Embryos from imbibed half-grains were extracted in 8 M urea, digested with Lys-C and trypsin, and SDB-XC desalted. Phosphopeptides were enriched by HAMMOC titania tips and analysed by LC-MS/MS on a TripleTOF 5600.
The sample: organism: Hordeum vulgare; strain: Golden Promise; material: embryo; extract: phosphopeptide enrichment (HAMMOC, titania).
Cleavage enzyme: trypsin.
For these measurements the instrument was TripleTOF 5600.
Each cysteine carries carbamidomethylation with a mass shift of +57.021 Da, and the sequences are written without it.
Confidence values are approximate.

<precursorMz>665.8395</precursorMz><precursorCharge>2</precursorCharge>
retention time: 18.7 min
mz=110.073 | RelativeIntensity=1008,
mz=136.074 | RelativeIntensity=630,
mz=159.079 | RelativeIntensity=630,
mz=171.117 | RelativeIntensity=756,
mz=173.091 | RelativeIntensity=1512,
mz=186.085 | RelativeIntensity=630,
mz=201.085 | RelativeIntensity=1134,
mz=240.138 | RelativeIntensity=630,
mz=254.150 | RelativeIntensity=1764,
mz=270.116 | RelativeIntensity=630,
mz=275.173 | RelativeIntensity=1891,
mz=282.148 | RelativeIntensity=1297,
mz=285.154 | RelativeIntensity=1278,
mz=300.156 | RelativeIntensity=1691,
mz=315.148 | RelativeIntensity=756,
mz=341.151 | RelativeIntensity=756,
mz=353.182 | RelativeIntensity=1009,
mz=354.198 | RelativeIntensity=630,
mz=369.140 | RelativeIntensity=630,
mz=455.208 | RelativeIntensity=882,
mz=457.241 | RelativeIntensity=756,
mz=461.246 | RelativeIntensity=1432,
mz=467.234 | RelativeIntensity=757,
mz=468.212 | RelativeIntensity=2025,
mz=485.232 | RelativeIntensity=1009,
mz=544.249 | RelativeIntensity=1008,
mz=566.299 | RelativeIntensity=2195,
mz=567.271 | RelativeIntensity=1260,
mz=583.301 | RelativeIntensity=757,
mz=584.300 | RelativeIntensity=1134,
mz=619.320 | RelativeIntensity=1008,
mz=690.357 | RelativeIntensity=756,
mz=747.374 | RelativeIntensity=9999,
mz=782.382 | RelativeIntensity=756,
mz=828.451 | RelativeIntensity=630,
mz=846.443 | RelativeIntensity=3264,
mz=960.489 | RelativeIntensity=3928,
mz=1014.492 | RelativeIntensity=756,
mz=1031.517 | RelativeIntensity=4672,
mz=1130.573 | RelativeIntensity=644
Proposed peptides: {"EAVANVGASAWAGK": 0.99}
Calculated mass: 1329.6677 Da | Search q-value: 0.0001 | Neutral mass: 1329.664 Da
Annotation:
  173.09 a2
  186.09 int. AN
  201.09 b2
  275.17 y3
  282.15 b3-H2O
  285.15 int. VAN
  300.16 b3
  353.18 b4-H2O
  457.24 a5
  461.25 y4
  467.23 b5-H2O
  468.21 b5-NH3
  485.23 b5
  566.30 b6-H2O
  567.27 b6-NH3
  584.30 b6
  619.32 y6
  690.36 y7
  747.37 y8
  782.38 b9-NH3
  828.45 y9-H2O
  846.44 y9
  960.49 y10
  1014.49 y11-NH3
  1031.52 y11
  1130.57 y12